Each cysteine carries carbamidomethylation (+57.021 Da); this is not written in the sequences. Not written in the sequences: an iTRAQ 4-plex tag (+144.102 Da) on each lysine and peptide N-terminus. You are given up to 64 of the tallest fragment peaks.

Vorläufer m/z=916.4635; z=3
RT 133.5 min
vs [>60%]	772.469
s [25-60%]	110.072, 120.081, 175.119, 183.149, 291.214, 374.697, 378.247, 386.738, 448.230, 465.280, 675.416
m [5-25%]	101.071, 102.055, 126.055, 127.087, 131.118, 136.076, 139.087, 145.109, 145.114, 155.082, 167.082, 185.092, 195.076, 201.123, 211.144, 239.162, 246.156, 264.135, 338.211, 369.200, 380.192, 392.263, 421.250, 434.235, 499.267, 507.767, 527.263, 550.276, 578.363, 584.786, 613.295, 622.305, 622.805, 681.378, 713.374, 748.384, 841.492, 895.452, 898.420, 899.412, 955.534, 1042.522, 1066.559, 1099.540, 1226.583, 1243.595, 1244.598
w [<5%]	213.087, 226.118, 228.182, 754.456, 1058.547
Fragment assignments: 291.21 (y(1)), 378.25 (y(2)), 465.28 (y(3)), 578.36 (y(4)), 675.42 (y(5)), 338.21 (y(5) 2+), 772.47 (y(6)), 386.74 (y(6) 2+), 527.26 (y(8) 2+), 369.20 (b(2)), 748.38 (b(6)), 374.70 (b(6) 2+), 895.45 (b(7)), 448.23 (b(7) 2+), 1042.52 (b(8)), 1099.54 (b(9)), 550.28 (b(9) 2+), 1243.60 (b(11)), 622.31 (b(11) 2+), 754.46 (y(6)-H2O), 841.49 (y(7)-H3PO4), 421.25 (y(7)-H3PO4 2+), 955.53 (y(8)-H3PO4), 584.79 (b(10)-H2O 2+), 613.30 (b(11)-H2O 2+), 127.09 (internal-GP-CO), 155.08 (internal-GP), 183.15 (internal-PI-CO), 201.12 (internal-LS), 211.14 (internal-PI), 380.19 (internal-PPAN), 101.07 (imm Q), 110.07 (imm H), 120.08 (imm F), 145.11 (tag ion), 622.81 (b(11) 2+ 13C)
Suggested sequence: SHPPANFFGSGPILQNS[Phospho]PPLSSK - 99%
Modified residues: phosphorylation on S17; Chemical formula: C116[13C]6H188N31[15N]2O37P; Calculated mass: 2746.3724 Da; Intensity explained: 73%; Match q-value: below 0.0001; Taxon: Mus musculus; Residues whose order the peaks leave open: S1-H2, P3-N6, S10-G11, P12-Q15, N16-S17

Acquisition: The sample material stems from Mus musculus. Sample details: material: primary astrocytes; extract: singly phosphorylated peptides; fraction: 2. The proteins underwent trypsin digestion. Note that the instrument was Q Exactive.